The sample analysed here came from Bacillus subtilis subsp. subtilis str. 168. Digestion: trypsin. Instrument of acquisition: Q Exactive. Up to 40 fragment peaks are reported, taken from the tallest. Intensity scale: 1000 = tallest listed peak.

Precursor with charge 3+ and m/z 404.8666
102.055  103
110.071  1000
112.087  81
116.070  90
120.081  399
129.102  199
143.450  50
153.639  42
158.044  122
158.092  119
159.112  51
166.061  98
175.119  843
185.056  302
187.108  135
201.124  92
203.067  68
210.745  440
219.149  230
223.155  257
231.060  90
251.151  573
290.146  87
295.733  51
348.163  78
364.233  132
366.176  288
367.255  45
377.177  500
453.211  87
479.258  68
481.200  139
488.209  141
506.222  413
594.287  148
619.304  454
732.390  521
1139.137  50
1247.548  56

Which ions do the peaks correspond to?
immonium E = 102.055, immonium H = 110.071, immonium R-NH3 = 112.087, y1-NH3 = 158.092, y1 = 175.119, a2 = 203.067, internal LH-CO = 223.155, b2 = 231.060, internal LH = 251.151, y2 = 290.146, internal LHL = 364.233, internal DLH = 366.176, y3 = 377.177, a4 = 453.211, internal DLHL = 479.258, b4 = 481.200, y4-H2O = 488.209, y4 = 506.222, b5 = 594.287, y5 = 619.304, y6 = 732.390

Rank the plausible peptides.
#1 N(deam)DLHLLESDR (95%)

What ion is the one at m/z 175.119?
Ion: y1. m/z: 175.119. Corresponds to the last residue (R), charge 1+.

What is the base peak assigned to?
At m/z 110.071: immonium H, corresponding to the immonium ion of histidine.

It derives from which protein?
Putative NAD(P)H nitroreductase YfkO (yfkO, O34475), residues 128 to 137.